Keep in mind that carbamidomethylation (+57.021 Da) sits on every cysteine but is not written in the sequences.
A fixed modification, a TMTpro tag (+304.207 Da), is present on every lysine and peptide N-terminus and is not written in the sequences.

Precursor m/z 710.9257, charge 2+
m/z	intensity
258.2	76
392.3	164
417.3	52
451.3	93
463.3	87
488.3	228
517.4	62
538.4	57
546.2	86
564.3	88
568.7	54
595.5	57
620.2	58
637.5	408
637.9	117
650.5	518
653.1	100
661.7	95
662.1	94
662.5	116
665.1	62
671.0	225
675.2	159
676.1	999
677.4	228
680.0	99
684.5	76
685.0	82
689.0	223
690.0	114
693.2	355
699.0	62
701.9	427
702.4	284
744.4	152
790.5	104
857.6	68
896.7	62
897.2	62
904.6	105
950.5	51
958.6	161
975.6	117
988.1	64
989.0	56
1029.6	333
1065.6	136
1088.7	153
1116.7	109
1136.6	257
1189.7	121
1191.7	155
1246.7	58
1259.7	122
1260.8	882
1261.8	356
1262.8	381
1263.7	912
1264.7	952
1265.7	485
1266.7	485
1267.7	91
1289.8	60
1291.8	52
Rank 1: SATILNALTGR
Confidence: 0.99
Precursor mass error: -0.1 ppm
Intensity explained: 19%
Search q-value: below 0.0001
Protein match: L-lysine N6-monooxygenase MbtG (KY5_1976c, A0A291Q6C8)
Stretches of unproven order: none
Ion assignments: 392.3 b1+, 463.3 b2+, 517.4 y5+, 546.2 b3-H2O+, 564.3 b3+, 677.4 b4+, 701.9 prec-H2O++, 744.4 y7+, 790.5 b5+, 857.6 y8+, 904.6 b6+, 958.6 y9+, 975.6 b7+, 1029.6 y10+, 1088.7 b8+, 1189.7 b9+, 1246.7 b10+

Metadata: The sample derives from Streptomyces formicae. The sample: material: whole-cell biomass; medium: SFM agar; time: 5 days growth. enzyme=trypsin. MS2 spectra: CID, acquired on Orbitrap Eclipse. Fragment tolerance: 0.5 m/z.